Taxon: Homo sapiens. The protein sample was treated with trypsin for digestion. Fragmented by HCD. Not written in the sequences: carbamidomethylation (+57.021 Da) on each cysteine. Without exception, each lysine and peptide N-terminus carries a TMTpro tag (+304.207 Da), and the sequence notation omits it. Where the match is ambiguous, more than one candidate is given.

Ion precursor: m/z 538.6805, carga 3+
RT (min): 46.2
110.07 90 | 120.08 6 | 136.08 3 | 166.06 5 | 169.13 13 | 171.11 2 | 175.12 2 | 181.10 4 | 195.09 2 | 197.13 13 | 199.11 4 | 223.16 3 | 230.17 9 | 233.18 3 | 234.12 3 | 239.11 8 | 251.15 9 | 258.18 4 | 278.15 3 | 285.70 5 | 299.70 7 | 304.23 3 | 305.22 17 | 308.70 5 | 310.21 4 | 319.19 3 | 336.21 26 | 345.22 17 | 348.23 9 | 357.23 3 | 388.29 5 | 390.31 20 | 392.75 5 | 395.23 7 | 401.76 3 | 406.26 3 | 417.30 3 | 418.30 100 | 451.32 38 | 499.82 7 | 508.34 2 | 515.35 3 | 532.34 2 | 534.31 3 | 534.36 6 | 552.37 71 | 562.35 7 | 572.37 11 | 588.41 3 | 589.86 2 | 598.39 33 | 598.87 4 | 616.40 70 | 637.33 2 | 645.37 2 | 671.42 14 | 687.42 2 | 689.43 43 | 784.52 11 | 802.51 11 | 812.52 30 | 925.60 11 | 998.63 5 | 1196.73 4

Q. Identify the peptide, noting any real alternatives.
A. IPTPVIHTK, secure, 99%

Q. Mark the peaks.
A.
451.32: y1
552.37: y2
689.43: y3
345.22: y3++
802.51: y4
401.76: y4++
998.63: y6
499.82: y6++
1196.73: y8
598.87: y8++
418.30: b1
515.35: b2
616.40: b3
812.52: b5
925.60: b6
534.36: y2-H2O
671.42: y3-H2O
336.21: y3-H2O++
392.75: y4-H2O++
589.86: y8-H2O++
598.39: b3-H2O
390.31: a1
588.41: a3
784.52: a5
169.13: internal PV-CO
171.11: internal PT-CO
181.10: internal PT-H2O
197.13: internal PV
199.11: internal PT
223.16: internal IH-CO
239.11: internal HT
251.15: internal IH
310.21: internal PVI
395.23: internal PTPV
110.07: immonium H
305.22: cleaved tag

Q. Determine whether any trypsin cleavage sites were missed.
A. There are none.

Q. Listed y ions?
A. y1, y2, y3, y4, y6 and y8.

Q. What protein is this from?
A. Creatine kinase U-type, mitochondrial (CKMT1A, P12532), residues 408 to 416.